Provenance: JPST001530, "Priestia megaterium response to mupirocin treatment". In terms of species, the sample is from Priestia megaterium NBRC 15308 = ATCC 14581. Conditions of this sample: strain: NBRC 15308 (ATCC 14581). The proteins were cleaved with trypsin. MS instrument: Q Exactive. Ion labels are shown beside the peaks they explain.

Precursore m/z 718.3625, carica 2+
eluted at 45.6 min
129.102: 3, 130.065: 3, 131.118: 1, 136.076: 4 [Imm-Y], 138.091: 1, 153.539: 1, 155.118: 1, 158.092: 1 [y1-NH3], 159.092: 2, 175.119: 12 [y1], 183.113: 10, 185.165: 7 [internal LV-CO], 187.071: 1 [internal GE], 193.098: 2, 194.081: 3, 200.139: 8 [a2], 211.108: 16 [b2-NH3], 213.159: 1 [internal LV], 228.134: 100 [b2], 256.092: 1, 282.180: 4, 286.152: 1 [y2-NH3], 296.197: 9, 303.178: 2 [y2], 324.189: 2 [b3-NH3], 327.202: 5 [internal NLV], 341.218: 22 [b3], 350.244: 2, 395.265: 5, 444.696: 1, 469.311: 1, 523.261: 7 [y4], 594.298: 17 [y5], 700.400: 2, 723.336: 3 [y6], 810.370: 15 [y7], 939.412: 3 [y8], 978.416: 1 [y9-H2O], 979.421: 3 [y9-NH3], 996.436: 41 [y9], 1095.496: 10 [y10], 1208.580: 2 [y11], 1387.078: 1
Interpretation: LNLVGESEAGYQR (very high)
Modifications: none
Matched intensity: 84%
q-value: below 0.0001
Species: Priestia megaterium
Neutral mass: 1434.710 Da
Order not fixed by the main ion series: L1-N2, G10-Y11